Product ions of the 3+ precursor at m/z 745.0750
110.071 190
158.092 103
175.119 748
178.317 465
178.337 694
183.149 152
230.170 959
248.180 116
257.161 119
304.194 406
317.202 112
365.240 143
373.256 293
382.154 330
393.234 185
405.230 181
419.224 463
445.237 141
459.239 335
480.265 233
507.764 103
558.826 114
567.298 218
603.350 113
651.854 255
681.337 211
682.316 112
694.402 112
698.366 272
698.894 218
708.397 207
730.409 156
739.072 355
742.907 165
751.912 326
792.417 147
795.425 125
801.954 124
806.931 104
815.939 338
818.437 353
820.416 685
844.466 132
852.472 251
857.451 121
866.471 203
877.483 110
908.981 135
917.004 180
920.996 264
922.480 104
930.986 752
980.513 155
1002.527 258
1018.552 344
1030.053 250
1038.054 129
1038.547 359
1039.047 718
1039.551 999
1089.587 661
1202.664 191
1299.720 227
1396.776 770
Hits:
1. [+229.1629]-YSSNRPPIASLSQTEVVR, almost certain
Chemical formula: C94[13C]4H162N27[15N]O31 | Matched intensity: 62% | Taxon: Homo sapiens
Fragment annotation: {"158.092": "y(1)-NH3", "175.119": "y(1)", "230.170": "intact tag", "257.161": "y(2)-NH3", "365.240": "a(1)", "373.256": "y(3)", "393.234": "b(1)", "419.224": "b(5)++", "459.239": "b(6)-NH3++", "480.265": "b(2)", "507.764": "b(7)-NH3++", "567.298": "b(3)", "603.350": "y(5)", "651.854": "b(10)++", "681.337": "b(4)", "698.894": "y(13)++", "708.397": "b(11)++", "739.072": "p-H2O+++", "742.907": "b(12)-H2O++", "751.912": "b(12)++", "806.931": "b(13)-H2O++", "815.939": "b(13)++", "818.437": "y(7)", "820.416": "b(5)-NH3", "857.451": "b(14)-H2O++", "866.471": "b(14)++", "877.483": "y(16)++", "920.996": "y(17)++", "922.480": "b(15)-NH3++", "930.986": "b(15)++", "980.513": "b(16)++", "1018.552": "y(9)", "1030.053": "b(17)++", "1089.587": "y(10)", "1202.664": "y(11)", "1299.720": "y(12)", "1396.776": "y(13)"}

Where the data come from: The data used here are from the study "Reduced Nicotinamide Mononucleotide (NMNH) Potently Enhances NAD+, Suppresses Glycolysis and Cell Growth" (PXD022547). Organism of origin: Homo sapiens. Sample conditions: material: cultured cells. The digesting enzyme was trypsin. Spectra from Orbitrap Fusion Lumos, fragmentation method HCD.